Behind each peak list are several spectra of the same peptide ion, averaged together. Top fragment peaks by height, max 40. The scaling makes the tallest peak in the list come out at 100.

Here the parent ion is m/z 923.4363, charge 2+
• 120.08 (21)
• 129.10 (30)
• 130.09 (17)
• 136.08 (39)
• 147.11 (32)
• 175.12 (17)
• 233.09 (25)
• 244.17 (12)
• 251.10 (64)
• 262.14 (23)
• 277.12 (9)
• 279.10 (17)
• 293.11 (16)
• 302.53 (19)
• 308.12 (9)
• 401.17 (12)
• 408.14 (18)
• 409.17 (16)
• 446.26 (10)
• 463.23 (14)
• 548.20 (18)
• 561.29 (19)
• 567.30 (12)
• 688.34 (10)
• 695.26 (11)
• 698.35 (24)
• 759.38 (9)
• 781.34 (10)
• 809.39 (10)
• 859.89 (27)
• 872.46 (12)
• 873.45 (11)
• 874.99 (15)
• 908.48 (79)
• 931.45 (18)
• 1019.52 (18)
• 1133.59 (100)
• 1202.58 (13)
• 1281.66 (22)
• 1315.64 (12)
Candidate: TGN[Deamidated]YEFPQPLHDALDK (prob. 90%)
Modified residues: deamidation on N3; Monoisotopic mass: 1844.8581 Da; Bonds covered: 7 of 15; Residues whose order the peaks leave open: T1-F6, P7-Q8, P9-L10, A13-L14
Annotation: 147.11: y1, 262.14: y2, 446.26: y4, 561.29: y5, 698.35: y6, 908.48: y8, 1133.59: y10, 567.30: y10^2, 129.10: y1-H2O, 130.09: y1-NH3, 1019.52: y9-NH3, 548.20: b5-H2O, 695.26: b6-H2O, 251.10: N[Deamidated]Y-CO internal, 277.12: EF internal, 279.10: N[Deamidated]Y internal, 293.11: YE internal, 408.14: N[Deamidated]YE internal, 463.23: PLHD internal, 688.34: PQPLHD internal, 120.08: F immonium, 136.08: Y immonium

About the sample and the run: Taxon: Escherichia coli. Ion dissociation was performed by HCD.